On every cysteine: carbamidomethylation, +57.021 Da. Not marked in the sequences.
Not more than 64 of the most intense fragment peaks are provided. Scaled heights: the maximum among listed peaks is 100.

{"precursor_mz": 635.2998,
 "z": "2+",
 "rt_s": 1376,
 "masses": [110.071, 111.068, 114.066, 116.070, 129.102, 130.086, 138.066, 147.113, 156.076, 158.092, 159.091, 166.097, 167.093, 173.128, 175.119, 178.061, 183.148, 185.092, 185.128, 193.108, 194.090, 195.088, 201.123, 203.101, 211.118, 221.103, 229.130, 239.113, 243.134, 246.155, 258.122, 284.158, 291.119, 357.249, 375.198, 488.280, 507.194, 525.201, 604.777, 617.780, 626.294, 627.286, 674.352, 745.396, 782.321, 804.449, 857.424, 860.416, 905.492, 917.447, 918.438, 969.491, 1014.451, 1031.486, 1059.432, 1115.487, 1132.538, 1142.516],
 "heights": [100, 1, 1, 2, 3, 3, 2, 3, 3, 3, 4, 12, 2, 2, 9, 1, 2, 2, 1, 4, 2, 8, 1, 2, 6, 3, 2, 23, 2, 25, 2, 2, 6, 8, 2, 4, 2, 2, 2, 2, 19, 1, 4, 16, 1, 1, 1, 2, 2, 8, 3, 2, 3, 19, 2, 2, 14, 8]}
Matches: no peptide assigned
Observed mass: 1268.585 Da

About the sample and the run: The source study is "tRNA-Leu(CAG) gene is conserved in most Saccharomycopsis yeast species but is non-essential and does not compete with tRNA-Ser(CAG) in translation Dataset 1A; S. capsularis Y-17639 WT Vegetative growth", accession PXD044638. Organism: Saccharomycopsis capsularis. Experimental condition: strain: NRRL Y-17639; genotype: wild type; material: cells; medium: YPD agar; time: vegetative growth, 3 days. The proteins were cleaved with trypsin. The peptide ions were fragmented by HCD; the mass spectrometer was Q Exactive.